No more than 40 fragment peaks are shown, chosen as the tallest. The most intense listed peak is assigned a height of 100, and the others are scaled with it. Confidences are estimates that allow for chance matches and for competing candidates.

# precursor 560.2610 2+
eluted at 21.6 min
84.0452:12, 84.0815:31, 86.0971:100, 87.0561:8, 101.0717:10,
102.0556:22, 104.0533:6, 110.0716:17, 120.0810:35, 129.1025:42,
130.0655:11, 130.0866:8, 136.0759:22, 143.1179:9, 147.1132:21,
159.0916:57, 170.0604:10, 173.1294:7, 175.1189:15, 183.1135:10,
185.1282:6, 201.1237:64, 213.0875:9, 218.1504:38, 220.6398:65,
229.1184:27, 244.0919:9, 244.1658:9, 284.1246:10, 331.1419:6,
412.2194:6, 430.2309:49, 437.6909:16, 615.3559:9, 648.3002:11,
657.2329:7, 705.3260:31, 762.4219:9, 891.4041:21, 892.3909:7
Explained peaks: y1 +K (147.1132) | y2 +A (218.1504) | y4 +PD (430.2309) | y6 +SM (648.3002) | y7 +G (705.3260) | y8 +W (891.4041) | b2 +VE (229.1184) | y1-H2O (129.1025) | y1-NH3 (130.0866) | y4-H2O (412.2194) | y8-NH3 2+ (437.6909) | a2 (201.1237) | PD internal (213.0875) | PDA internal (284.1246) | WGS internal (331.1419) | E-H2O immonium (84.0452) | K-NH3 immonium (84.0815) | E immonium (102.0556) | M immonium (104.0533) | W immonium (159.0916)
Peptide call: VEWGSMPDAK (prob. 99%)
Elemental formula: C49H74N12O16S | Mass error: +0.7 ppm | Explained intensity: 57% | Bonds covered: 6 of 9 | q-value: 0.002 | From protein: subtilisin (BN1205_045170, V4YYL6) | Position in protein: 533-542 | Measured neutral mass: 1118.507 Da | Residues the ladder does not order: V1-E2, S5-M6, P7-D8

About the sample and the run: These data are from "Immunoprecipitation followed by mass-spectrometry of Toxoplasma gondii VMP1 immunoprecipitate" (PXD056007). Source species: Toxoplasma gondii RH. The sample: strain: RH TIR1; material: tachyzoites grown in human foreskin fibroblasts; genotype: VMP1 auxin-inducible degron, HA-tagged; treatment: no auxin (IAA); time: 48 h post-infection; extract: anti-HA immunoprecipitate. Digestion: trypsin. MS2 spectra: HCD, acquired on Q Exactive HF.